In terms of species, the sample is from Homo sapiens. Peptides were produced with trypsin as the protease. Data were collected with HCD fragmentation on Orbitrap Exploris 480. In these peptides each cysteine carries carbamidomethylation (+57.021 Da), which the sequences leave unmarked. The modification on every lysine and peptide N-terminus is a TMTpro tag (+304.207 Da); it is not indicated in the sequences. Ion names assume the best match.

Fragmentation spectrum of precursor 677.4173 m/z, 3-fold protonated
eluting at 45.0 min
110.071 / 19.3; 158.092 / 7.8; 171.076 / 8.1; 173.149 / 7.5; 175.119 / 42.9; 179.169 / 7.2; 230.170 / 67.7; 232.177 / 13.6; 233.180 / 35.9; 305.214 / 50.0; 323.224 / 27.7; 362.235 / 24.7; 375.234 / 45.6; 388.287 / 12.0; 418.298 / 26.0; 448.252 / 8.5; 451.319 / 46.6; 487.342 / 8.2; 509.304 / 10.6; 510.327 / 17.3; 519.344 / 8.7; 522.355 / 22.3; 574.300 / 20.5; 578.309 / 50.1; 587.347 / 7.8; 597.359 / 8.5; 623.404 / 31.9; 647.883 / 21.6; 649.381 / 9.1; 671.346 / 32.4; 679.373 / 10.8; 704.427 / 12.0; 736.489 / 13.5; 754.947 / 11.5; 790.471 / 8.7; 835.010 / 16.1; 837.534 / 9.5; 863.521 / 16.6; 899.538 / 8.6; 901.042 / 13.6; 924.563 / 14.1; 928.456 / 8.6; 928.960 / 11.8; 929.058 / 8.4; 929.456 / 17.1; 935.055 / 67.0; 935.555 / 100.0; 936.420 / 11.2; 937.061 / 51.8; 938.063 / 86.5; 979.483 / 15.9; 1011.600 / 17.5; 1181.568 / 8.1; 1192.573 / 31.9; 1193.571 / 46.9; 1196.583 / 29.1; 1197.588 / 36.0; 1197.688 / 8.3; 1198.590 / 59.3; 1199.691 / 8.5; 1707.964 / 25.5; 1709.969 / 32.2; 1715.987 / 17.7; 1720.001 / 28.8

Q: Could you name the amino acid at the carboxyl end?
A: Lysine, i.e. K.

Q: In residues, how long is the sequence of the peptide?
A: Peptide length = 11 residues.

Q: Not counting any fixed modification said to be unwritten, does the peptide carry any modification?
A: Negative.

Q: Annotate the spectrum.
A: y1 (451.32), y2 (522.36), y3 (623.40), y4 (736.49), y5 (837.53), y6 (924.56), y7 (1011.60), y10++ (835.01), b1 (362.24), b3 (587.35), b4++ (510.33), b6++ (597.36), b7++ (647.88), b8++ (704.43), b9++ (754.95), b10++ (790.47), tag ion (305.21)

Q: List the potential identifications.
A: GPQKSSTITAK
Match confidence: very high
Likely interfering peptide: ITCQGDSLR, charge 2, m/z 677.36; its peaks: y1 (175.12), y3 (375.23), b2 (519.34), b3 (679.37), y8 (936.42), b6 (979.48)